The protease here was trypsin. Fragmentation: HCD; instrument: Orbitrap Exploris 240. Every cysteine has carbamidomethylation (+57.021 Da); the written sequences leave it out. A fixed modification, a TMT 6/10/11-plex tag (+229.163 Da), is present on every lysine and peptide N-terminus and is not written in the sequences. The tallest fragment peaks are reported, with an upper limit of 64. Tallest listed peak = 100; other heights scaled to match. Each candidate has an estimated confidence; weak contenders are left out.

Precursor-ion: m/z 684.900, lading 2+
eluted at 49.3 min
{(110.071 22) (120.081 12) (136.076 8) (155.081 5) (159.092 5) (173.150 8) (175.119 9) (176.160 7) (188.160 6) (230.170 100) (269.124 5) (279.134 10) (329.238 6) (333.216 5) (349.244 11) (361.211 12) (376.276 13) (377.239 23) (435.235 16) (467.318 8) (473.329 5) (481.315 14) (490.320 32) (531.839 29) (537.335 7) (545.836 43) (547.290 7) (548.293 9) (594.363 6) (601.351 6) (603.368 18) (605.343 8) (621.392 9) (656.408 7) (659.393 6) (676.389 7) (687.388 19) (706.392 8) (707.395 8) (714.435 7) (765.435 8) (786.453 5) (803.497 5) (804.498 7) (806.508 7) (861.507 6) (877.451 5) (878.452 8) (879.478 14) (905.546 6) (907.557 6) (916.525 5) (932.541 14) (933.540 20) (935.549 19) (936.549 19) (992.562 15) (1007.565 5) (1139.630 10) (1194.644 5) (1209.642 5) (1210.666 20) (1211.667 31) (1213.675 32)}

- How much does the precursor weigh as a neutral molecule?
  A neutral mass of 1367.785 Da follows from (m/z − 1.00728) × 2.

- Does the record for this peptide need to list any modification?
  No modification to report.

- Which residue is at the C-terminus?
  Tyrosine, written Y.

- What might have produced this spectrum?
  FLNKEPY - 98%

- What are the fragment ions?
  intact tag at 230.170 | b5++ at 545.836 | b2+ at 490.320 | b1+ at 377.239 | y6+ at 992.562 | b4++ at 481.315 | y5+ at 879.478 | imm(F) at 120.081 | a1+ at 349.244 | y2+ at 279.134 | y4+ at 765.435 | imm(Y) at 136.076 | precursor-NH3++ at 676.389 | internal LNKE at 714.435 | internal NKE at 601.351 | b6++ at 594.363

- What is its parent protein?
  Lysosomal protective protein (Ctsa, P16675), residues 468 to 474.

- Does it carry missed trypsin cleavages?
  1 found, after K4.